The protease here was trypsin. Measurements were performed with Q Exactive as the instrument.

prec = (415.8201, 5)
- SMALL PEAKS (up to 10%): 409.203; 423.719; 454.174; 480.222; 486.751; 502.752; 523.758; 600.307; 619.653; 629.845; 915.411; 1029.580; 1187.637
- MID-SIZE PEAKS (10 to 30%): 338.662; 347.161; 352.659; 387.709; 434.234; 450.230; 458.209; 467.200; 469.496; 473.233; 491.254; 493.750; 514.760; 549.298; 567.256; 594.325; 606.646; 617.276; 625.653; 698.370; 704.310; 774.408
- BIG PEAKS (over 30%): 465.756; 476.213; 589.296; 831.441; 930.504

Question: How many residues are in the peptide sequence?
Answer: 20 residues in total.

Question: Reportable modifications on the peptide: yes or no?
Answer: Yes. What should be reported: carbamidomethylation on K15.

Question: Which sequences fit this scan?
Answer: LSGGDHIHAGTVVGK(+57.02)LEGDR
Est. probability: 0.90

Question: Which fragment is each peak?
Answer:
y4+ 476.21
y5+ +L 589.30
y6+ +K(+57.02) 774.41
y6++ 387.71
y7+ +G 831.44
y8+ +V 930.50
y8++ 465.76
y9+ +V 1029.58
y11+ +GT 1187.64
y11++ 594.33
y12++ +A 629.85
y13++ +H 698.37
y15+++ +HI 549.30
y17+++ +GD 606.65
y18+++ +G 625.65
b6+ 567.26
b8++ +IH 409.20
b10++ +AG 473.23
b11++ +T 523.76

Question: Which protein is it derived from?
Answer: Ribulose bisphosphate carboxylase large chain (rbcL, O03042), residues 320 to 339.

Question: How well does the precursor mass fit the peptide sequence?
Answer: Against the calculated m/z of 415.8184, the error is +4.1 ppm.

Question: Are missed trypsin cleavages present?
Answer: None were missed.